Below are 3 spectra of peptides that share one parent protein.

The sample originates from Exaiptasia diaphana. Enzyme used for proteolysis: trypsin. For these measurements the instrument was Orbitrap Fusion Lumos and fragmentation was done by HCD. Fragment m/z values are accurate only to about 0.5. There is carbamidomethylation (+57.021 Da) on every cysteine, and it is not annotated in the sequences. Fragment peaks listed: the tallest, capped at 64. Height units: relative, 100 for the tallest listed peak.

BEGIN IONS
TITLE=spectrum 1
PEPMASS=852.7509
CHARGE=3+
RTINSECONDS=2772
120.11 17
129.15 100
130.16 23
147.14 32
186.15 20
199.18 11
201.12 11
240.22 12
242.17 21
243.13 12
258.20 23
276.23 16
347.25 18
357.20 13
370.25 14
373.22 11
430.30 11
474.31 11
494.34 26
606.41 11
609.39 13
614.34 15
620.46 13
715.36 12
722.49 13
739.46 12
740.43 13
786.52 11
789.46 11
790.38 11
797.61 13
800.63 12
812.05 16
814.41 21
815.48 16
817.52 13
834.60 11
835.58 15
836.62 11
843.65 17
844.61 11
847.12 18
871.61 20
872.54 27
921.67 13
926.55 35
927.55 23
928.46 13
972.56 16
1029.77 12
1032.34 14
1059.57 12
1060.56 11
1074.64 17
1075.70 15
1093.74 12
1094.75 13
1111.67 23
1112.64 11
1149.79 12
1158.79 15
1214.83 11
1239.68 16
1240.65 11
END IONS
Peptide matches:
1) KLQEDTVGTSEEGAGKGFLDFAEK | confident
Assigned peaks:
* 120.11 = imm(F)
* 129.15 = y1-H2O
* 147.14 = y1
* 242.17 = b2
* 258.20 = y2-H2O
* 276.23 = y2
* 347.25 = y3
* 370.25 = b3
* 494.34 = y4
* 609.39 = y5
* 614.34 = b5
* 620.46 = y12++
* 715.36 = b6
* 722.49 = y6
* 786.52 = a7
* 814.41 = b7
* 843.65 = y16++
* 847.12 = prec-H2O+++
* 871.61 = b8
* 921.67 = y18++
* 926.55 = y8
* 927.55 = y8 iso1
* 972.56 = b9
* 1029.77 = y20++
* 1032.34 = b20++
* 1059.57 = b10
* 1111.67 = y10
* 1112.64 = y10 iso1
* 1214.83 = y23++
* 1239.68 = y12
* 1240.65 = y12 iso1

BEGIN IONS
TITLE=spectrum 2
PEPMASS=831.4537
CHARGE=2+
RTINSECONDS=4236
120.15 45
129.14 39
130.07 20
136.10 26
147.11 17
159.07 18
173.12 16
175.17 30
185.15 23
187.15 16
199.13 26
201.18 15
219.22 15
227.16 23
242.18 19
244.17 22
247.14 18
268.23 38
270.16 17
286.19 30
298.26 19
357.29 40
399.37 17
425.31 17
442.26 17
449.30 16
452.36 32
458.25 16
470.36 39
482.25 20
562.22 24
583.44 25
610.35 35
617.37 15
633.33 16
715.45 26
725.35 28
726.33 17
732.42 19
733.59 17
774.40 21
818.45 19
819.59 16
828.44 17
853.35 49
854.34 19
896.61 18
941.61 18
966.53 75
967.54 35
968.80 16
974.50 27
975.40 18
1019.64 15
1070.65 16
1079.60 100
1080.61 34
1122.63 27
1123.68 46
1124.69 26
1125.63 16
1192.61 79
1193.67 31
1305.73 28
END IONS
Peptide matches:
1) ATLALIILQDQFCR | confident
Assigned peaks:
* 120.15 = imm(F)
* 173.12 = b2
* 175.17 = y1
* 268.23 = b3-H2O
* 286.19 = b3
* 357.29 = b4
* 442.26 = a5
* 452.36 = b5-H2O
* 470.36 = b5
* 482.25 = y3
* 583.44 = b6
* 610.35 = y4
* 725.35 = y5
* 726.33 = y5 iso1
* 853.35 = y6
* 854.34 = y6 iso1
* 966.53 = y7
* 967.54 = y7 iso1
* 1079.60 = y8
* 1080.61 = y8 iso1
* 1192.61 = y9
* 1193.67 = y9 iso1
* 1305.73 = y10

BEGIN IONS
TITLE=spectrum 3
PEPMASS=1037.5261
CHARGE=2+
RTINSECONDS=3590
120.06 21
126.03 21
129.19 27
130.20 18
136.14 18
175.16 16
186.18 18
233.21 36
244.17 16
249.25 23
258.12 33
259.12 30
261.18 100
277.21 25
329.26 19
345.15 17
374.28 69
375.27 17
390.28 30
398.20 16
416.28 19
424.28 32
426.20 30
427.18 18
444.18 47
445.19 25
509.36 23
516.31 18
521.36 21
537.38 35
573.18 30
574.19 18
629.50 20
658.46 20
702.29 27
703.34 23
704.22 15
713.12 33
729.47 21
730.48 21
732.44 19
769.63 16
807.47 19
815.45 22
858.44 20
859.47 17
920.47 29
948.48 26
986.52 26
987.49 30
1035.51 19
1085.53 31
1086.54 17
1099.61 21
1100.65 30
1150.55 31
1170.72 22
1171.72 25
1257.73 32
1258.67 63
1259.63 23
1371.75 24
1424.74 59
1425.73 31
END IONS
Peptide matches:
1) LFIYLPIEHSENIDDQK | confident
Assigned peaks:
* 120.06 = imm(F)
* 129.19 = y1-H2O
* 136.14 = imm(Y)
* 233.21 = a2
* 261.18 = b2
* 374.28 = b3
* 375.27 = b3 iso1
* 390.28 = y3
* 509.36 = a4
* 537.38 = b4
* 713.12 = y12++
* 729.47 = b6-H2O
* 730.48 = b6-NH3
* 732.44 = y6
* 769.63 = y13++
* 948.48 = y8
* 1085.53 = y9
* 1086.54 = y9 iso1
* 1424.74 = y12
* 1425.73 = y12 iso1

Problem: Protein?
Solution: DUF924-domain-containing protein (A0A913Y268).

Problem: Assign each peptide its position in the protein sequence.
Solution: ATLALIILQDQFCR (61-74), LFIYLPIEHSENIDDQK (114-130), KLQEDTVGTSEEGAGKGFLDFAEK (138-161).

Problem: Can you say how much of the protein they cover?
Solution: 55 of the 200 residues, or 28%.